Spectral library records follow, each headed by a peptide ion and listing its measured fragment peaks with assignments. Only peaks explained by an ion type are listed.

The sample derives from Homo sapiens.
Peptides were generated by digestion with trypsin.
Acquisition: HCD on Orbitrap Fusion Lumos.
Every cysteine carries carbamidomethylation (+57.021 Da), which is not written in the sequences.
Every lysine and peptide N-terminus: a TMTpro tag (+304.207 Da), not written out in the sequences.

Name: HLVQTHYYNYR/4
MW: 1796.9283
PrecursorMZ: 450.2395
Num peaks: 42
110.071 98 immonium H
136.076 72 immonium Y
158.092 6 y1-NH3
175.119 19 y1
211.119 8 TH-CO internal
221.640 25 b1++
228.134 5 VQ internal
239.113 7 TH internal
250.118 8 YN-CO internal
273.134 5 HY-CO internal
278.113 5 YN internal
278.182 9 b2++
301.129 6 HY internal
305.214 23 whole tag
321.155 10 y2-NH3
327.717 7 b3++
338.182 10 y2
391.746 11 b4++
414.279 26 a1
433.264 10 b5-H2O++
435.198 11 y3-NH3
441.177 4 YYN internal
442.273 100 b1
452.225 27 y3
458.209 17 y6++
508.733 5 y7++
555.357 21 b2
563.757 6 y8-H2O++
564.251 7 y8-NH3++
598.262 4 y4-NH3
615.288 67 y4
622.296 3 y9++
654.426 17 b3
761.325 4 y5-NH3
778.351 73 y5
782.485 7 b4
865.522 7 b5-H2O
883.533 5 b5
915.410 24 y6
1016.458 22 y7
1127.493 3 y8-NH3
1144.516 7 y8
Confidence: near certain, 99%

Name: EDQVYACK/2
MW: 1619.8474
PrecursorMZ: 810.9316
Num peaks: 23
305.214 21 whole tag
406.262 8 a1
434.258 36 b1
451.320 41 y1
549.284 92 b2
611.351 70 y2
649.349 13 a3
677.343 78 b3
682.388 75 y3
748.416 31 a4
776.411 100 b4
801.926 8 precursor-H2O++
845.451 100 y4
911.480 15 a5
939.475 79 b5
944.519 28 y5
982.517 7 a6
1010.512 65 b6
1055.552 15 y6-NH3
1072.578 38 y6
1142.548 9 a7
1170.542 24 b7
1187.604 27 y7
Confidence: near certain, 99%

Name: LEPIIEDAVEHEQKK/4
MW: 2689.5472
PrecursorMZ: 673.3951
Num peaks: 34
110.071 23 immonium H
243.133 9 IE internal
267.108 8 EH internal
305.214 14 whole tag
358.160 16 IED internal
390.304 7 a1
418.299 24 b1
426.599 25 y5+++
451.320 51 y1
469.612 7 y6+++
506.344 26 y3++
526.316 8 y8+++
547.341 85 b2
564.657 10 y9+++
568.296 7 PIIED internal
570.865 32 y4++
639.394 48 y5++
644.394 10 b3
669.142 7 precursor-NH3++++
694.911 16 y6-H2O++
703.917 45 y6++
729.484 11 a4
753.450 27 y7++
757.477 100 b4
788.969 18 y8++
870.561 19 b5
901.998 10 y10-H2O++
911.002 36 y10++
967.544 17 y11++
1072.610 14 y13++
1114.629 16 b7
1185.658 15 b8
1284.731 7 b9
1413.775 9 b10
Confidence: near certain, 99%